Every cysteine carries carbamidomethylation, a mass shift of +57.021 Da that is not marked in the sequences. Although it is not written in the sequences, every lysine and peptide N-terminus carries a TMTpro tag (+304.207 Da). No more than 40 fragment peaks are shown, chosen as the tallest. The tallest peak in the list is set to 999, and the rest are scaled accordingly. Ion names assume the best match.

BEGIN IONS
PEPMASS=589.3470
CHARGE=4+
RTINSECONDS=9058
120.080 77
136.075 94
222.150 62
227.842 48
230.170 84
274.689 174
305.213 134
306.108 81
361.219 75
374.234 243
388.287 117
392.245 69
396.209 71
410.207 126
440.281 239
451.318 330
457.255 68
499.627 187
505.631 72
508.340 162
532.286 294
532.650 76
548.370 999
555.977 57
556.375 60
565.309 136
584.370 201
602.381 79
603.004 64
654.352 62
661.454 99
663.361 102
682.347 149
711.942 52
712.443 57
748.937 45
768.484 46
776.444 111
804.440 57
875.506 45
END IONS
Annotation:
451.318,y1
548.370,y2
274.689,y2(2+)
661.454,y3
711.942,y7(2+)
768.484,y8(2+)
682.347,b3
410.207,b4(2+)
532.286,b8(3+)
565.309,b9(3+)
603.004,b10(3+)
584.370,b3-H3PO4
361.219,b4-H3PO4(2+)
748.937,b8-H3PO4(2+)
654.352,a3
663.361,int(KDD)
776.444,int(IKDD)
305.213,tag ion
712.443,y7(2+)+i
Match: S(ph)PLHIKDDVLPK
Conf.: 99%
Runners-up: none found
Elemental formula: C86[13C]21H180N19[15N]6O30P | Theoretical neutral mass: 2353.3592 Da | Precursor error: -0.1 ppm | Explained intensity: 61% | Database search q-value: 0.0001 | Protein: Telomere-associated protein RIF1 (RIF1, Q5UIP0) | Location: 1454-1465 | Protein's organism: Homo sapiens

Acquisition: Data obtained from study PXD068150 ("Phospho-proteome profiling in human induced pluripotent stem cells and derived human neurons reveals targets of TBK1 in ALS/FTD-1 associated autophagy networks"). In terms of species, the sample is from Homo sapiens. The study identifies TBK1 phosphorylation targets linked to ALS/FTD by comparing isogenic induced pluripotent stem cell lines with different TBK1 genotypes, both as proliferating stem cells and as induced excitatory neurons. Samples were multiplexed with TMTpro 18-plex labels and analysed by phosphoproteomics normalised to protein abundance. Sample details: method: TMTpro 18-plex, Orbitrap HCD MS2. The proteins were cleaved with trypsin. Fragmentation technique: HCD.